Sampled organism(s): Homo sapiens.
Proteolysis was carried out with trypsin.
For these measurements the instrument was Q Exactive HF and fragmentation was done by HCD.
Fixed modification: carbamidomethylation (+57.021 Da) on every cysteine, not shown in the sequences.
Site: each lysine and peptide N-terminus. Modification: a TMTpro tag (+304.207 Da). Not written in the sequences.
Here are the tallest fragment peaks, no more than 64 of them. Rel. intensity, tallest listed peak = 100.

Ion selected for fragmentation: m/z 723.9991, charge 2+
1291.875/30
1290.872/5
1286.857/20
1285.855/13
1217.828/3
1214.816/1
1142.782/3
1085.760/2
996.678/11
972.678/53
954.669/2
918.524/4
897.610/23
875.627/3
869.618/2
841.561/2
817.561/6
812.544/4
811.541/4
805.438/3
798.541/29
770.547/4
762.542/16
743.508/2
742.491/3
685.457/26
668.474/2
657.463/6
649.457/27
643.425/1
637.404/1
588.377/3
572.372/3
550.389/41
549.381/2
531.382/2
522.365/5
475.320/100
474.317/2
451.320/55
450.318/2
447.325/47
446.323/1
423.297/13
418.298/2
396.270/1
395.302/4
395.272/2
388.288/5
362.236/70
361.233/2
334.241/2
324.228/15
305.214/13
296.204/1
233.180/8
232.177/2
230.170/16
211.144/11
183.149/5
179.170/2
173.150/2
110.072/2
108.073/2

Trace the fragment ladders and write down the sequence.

For precursor m/z 723.9991 and charge 2+: neutral mass 1445.984 Da.

y ions read from the C-terminal end; the starting point is water plus a proton (19.018):
y1 451.320: +432.302 = K(+304.21)
y2 550.389: +99.069 = V
y3 649.457: +99.068 = V
y4 762.542: +113.085 = L/I
y5 875.627: +113.085 = L/I
y6 972.678: +97.051 = P
y7 1085.760: +113.082 = L/I
Difference between MH+ and the last y ion: 361.23 = G with the terminal +304.21

Stepping through the b ions from the N-terminus, beginning from a proton (1.007):
b1 362.236: +361.229 = G with the terminal +304.21
b2 475.320: +113.084 = L/I
b3 572.372: +97.052 = P
b4 685.457: +113.085 = L/I
b5 798.541: +113.084 = L/I
b6 897.610: +99.069 = V
b7 996.678: +99.068 = V
Beyond the last b ion, up to the whole peptide (MH+, less water): 432.30 = K(+304.21)

Matched peptide: GIPLLVVK. Calculated mass: 1445.983 Da. The mass differences alone cannot distinguish L from I.

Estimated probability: 0.99
Matched peaks:
451.320 y1
550.389 y2
649.457 y3
762.542 y4
875.627 y5
972.678 y6
1085.760 y7
362.236 b1
475.320 b2
572.372 b3
685.457 b4
798.541 b5
897.610 b6
996.678 b7
334.241 a1
447.325 a2
657.463 a4
770.547 a5
869.618 a6
183.149 internal IP-CO
211.144 internal IP
324.228 internal IPL
423.297 internal PLLV
522.365 internal PLLVV
305.214 cleaved tag